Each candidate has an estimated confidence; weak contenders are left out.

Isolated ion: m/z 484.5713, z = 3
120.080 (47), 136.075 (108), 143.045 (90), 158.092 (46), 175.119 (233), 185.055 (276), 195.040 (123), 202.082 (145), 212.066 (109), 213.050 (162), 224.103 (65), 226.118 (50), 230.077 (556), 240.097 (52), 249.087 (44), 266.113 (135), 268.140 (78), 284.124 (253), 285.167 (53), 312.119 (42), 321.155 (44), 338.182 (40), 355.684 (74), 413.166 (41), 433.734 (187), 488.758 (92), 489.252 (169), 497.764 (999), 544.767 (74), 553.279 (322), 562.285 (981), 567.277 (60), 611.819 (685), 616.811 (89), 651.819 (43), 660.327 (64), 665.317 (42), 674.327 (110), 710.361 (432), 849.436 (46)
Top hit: DNVEQRPQFYR
Conf.: almost certain
Alternatives: nothing close
Precursor error: -2.2 ppm; Measured neutral mass: 1450.692 Da; Stretches of unproven order: D1-N2, P7-F9
Assigned peaks: 120.080 [immonium F] | 136.075 [immonium Y] | 158.092 [y1-NH3] | 175.119 [y1] | 202.082 [a2] | 212.066 [b2-H2O] | 213.050 [b2-NH3] | 226.118 [int PQ] | 230.077 [b2] | 285.167 [int QR] | 312.119 [b3-NH3] | 321.155 [y2-NH3] | 338.182 [y2] | 355.684 [y5^2] | 433.734 [y6^2] | 489.252 [y7-NH3^2] | 497.764 [y7^2] | 553.279 [y8-H2O^2] | 562.285 [y8^2] | 611.819 [y9^2] | 660.327 [y10-NH3^2] | 710.361 [y5] | 849.436 [y6-NH3]

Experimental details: The sample was obtained from Marchantia polymorpha. The protease here was trypsin. The mass spectrometer used was Orbitrap Exploris 480, with HCD as the fragmentation method.